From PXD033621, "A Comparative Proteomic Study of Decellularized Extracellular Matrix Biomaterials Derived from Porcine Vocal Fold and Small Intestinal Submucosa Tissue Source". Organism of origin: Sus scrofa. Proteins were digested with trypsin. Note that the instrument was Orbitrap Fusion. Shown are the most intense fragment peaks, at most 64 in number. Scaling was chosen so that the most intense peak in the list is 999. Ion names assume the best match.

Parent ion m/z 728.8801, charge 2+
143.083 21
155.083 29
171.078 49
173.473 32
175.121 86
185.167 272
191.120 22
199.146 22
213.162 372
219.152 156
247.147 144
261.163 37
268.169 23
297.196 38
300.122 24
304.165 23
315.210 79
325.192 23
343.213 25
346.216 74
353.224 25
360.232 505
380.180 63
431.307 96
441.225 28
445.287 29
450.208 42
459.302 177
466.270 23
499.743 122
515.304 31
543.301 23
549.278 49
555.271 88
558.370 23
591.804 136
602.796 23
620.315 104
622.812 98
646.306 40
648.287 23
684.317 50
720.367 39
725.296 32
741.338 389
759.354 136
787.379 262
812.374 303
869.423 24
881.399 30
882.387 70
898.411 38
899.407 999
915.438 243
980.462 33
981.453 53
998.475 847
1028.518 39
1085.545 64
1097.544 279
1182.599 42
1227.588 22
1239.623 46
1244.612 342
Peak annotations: {"175.121": "y1 +R", "304.165": "y2 +E", "441.225": "y3 +H", "555.271": "y4 +N", "684.317": "y5 +E", "741.338": "y6 +G", "812.374": "y7 +A", "899.407": "y8 +S", "450.208": "y8++", "998.475": "y9 +V", "499.743": "y9++", "1097.544": "y10 +V", "549.278": "y10++", "1244.612": "y11 +F", "622.812": "y11++", "213.162": "b2 +VI", "360.232": "b3 +F", "459.302": "b4 +V", "558.370": "b5 +V", "881.399": "y8-H2O", "882.387": "y8-NH3", "980.462": "y9-H2O", "981.453": "y9-NH3", "1227.588": "y11-NH3", "185.167": "a2", "431.307": "a4", "720.367": "parent-NH3++", "199.146": "VV internal", "219.152": "FV-CO internal", "247.147": "FV internal", "261.163": "IF internal", "346.216": "FVV internal"}
Assignment: VIFVVSAGENHER
Conf.: very high, 99%
Elemental formula: C64H101N19O20
Calculated mass: 1455.7470 Da
Matched intensity: 76%
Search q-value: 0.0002
Observed mass: 1455.746 Da